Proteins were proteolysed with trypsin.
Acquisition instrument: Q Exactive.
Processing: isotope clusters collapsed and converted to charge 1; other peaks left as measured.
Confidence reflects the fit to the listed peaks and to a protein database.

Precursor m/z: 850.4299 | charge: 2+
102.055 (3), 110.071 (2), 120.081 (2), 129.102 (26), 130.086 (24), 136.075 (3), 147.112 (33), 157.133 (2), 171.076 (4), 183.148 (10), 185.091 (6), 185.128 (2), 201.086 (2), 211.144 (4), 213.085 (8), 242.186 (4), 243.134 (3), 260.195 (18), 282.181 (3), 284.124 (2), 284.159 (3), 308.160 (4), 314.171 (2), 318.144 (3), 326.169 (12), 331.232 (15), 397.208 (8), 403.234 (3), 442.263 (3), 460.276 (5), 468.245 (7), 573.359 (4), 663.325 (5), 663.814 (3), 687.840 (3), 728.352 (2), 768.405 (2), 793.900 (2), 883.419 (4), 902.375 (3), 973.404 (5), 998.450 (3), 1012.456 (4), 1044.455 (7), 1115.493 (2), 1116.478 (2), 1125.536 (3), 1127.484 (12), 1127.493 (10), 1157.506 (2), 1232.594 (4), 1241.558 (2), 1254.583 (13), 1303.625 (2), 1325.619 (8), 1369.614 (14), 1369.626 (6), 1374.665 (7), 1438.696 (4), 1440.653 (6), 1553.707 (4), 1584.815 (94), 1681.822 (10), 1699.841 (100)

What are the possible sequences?
DPVAAASRDDEIEALK - 0.98

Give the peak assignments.
102.055 is immonium E, 129.102 is y1-H2O, 130.086 is y1-NH3, 147.112 is y1, 157.133 is internal-AL-CO, 185.091 is a2, 185.128 is internal-AL, 201.086 is internal-EA, 213.085 is b2, 242.186 is y2-H2O, 243.134 is internal-EI, 260.195 is y2, 284.159 is a3, 314.171 is internal-IEA, 331.232 is y3, 442.263 is y4-H2O, 460.276 is y4, 573.359 is y5, 768.405 is b8, 883.419 is b9, 998.450 is b10, 1127.493 is b11, 1369.626 is b13, 1440.653 is b14, 1584.815 is y15, 1699.841 is prec